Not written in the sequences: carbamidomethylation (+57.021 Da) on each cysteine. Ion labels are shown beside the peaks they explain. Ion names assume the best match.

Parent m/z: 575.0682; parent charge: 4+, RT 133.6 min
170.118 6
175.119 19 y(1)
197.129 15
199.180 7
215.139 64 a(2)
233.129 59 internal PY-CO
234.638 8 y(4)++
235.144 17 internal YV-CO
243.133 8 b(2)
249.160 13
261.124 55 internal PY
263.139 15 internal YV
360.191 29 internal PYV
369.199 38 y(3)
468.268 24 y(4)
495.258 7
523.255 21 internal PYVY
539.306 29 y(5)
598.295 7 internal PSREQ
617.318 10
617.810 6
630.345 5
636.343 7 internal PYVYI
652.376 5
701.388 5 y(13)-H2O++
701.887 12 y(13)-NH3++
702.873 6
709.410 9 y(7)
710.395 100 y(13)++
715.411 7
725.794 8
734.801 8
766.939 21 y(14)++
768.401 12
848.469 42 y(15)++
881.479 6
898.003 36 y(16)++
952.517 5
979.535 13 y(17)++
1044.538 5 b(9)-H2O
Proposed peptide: EIPYVYIPSREQLGLAVGHR
Reliability: 0.99
Modified residues: none
Calculated monoisotopic mass: 2296.2328 Da
Mass error: +4.7 ppm
Matched intensity: 84%
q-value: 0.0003
Organism: Caenorhabditis elegans
Order not fixed by the main ion series: E1-I2, P8-L13, G14-L15, G18-H19

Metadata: The study's record names Caenorhabditis elegans and Homo sapiens. Peptides were generated by digestion with trypsin. The fragmentation method was HCD, and the measurements were made on Q Exactive HF.